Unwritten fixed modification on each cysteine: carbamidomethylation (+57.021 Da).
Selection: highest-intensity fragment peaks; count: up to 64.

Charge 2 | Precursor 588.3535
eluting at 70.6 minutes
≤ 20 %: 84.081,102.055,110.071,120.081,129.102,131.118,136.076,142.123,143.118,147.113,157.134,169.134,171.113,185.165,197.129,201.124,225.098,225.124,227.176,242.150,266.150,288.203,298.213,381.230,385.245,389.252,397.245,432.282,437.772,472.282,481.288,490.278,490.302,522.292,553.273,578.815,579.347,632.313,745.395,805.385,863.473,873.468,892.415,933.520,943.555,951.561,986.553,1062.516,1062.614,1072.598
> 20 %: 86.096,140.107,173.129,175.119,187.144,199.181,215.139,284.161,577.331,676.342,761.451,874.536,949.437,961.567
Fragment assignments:
mz,ion
175.119,y1
288.203,y2
389.252,y3
490.302,y4
577.331,y5
761.451,y6
381.230,y6^2
874.536,y7
437.772,y7^2
961.567,y8
481.288,y8^2
1062.614,y9
215.139,b2
943.555,y8-18
197.129,b2-18
284.161,b3-18
397.245,b4-18
187.144,a2
579.347,precursor-18^2
173.129,SI-28 internal
201.124,SI internal
298.213,IK[+56.0262] internal
385.245,SIK[+56.0262] internal
86.096,immonium L/I
Candidates:
1) LTSIK[+56.0262]STTLR (prob. 90%)
Monoisotopic mass: 1174.6921 Da
Mass error: +0.3 ppm
Source protein: Sarcoplasmic/endoplasmic reticulum calcium ATPase 2 (ATP2A2, P16615)
Protein's organism: Homo sapiens
Residues whose order the peaks leave open: none

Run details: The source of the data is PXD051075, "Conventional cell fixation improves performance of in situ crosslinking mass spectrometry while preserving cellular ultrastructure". The study covers Escherichia coli and Homo sapiens. Recorded for this sample: strain: A549; material: cells; treatment: no fixation; dose: 1 mM labeling reagent; time: 30 min labeling; medium: Ham's F-12K with 10% FBS. Digested with trypsin. Note that the data were acquired on Orbitrap Eclipse with HCD fragmentation.